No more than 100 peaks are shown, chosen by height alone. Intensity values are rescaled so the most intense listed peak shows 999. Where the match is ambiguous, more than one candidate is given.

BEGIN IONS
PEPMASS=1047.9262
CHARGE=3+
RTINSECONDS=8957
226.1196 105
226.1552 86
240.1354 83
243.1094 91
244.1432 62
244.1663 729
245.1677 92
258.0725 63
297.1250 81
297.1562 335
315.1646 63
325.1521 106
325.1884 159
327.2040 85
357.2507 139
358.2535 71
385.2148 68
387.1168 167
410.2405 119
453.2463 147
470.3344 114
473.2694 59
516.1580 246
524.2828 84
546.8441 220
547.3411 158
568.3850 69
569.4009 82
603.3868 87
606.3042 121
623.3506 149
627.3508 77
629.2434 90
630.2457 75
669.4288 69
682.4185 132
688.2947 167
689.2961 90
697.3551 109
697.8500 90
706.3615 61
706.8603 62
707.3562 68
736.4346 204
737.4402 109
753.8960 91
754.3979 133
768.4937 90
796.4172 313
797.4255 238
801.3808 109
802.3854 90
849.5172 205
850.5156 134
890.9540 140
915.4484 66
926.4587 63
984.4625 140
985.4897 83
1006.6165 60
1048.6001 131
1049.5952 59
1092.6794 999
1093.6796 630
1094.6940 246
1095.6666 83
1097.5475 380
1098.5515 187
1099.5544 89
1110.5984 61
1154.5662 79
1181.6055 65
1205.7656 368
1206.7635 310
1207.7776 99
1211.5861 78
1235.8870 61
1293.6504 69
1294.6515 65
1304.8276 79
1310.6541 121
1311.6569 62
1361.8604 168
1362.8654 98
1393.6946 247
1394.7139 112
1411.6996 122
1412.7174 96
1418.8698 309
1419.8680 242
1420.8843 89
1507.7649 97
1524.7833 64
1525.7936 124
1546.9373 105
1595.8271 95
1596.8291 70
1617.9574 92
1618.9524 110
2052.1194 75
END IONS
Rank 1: [Formyl]-NDEELNKLLGGVTIAQGGVLPNIQAVLLPK
Certainty: 65%
Lower-ranked matches: none
Measured neutral mass: 3140.757 Da
Assignments:
mz,ion
1092.6794,y(10)
244.1663,y(2)
1093.6796,y(10) M+1
1097.5475,b(9)
1205.7656,y(11)
1206.7635,y(11) M+1
1418.8698,y(14)
1393.6946,b(13)-H2O
516.1580,b(4)
1419.8680,y(14) M+1
546.8441,y(10)++
1098.5515,b(9) M+1
1361.8604,y(13)
387.1168,b(3)
325.1884,int. LPN
547.3411,y(10)++ M+1
623.3506,int. PNIQAV
453.2463,int. PNIQ
890.9540,b(17)++
984.4625,b(8)
357.2507,y(3)
754.3979,b(14)-NH3++
1411.6996,b(13)
1310.6541,b(12)
606.3042,b(11)++
470.3344,y(4)
1618.9524,y(16) M+1
697.3551,b(13)-H2O++
1546.9373,y(15)
1362.8654,y(13) M+1
1507.7649,b(14)-NH3
1595.8271,b(15)
1617.9574,y(16)
245.1677,y(2) M+1
753.8960,b(14)-H2O++
243.1094,int. QGG
768.4937,y(7)
629.2434,b(5)
1099.5544,b(9) M+2
603.3868,y(11)++
226.1552,y(2)-H2O
327.2040,int. LGGV
524.2828,int. PNIQA
569.4009,y(5)
1304.8276,y(12)
1154.5662,b(10)
1211.5861,b(11)
630.2457,b(5) M+1
358.2535,y(3) M+1
1596.8291,b(15) M+1
1293.6504,b(12)-NH3
707.3562,b(13)++ M+2
1294.6515,b(12)-NH3 M+1
1524.7833,b(14)
258.0725,b(2)
315.1646,int. GGVT
706.8603,b(13)++ M+1
1311.6569,b(12) M+1
706.3615,b(13)++

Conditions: Species sampled: Mus musculus. FACS-sorted germ cells lysed in 5% SDS, reduced, alkylated, trypsin digested on S-Trap, StageTip desalted; nanoLC C18 120-min gradient, Q Exactive Plus data-dependent HCD top15, label-free quantification. Proteins were cut into peptides with trypsin. Mass spectrometer Q Exactive Plus, fragmentation HCD.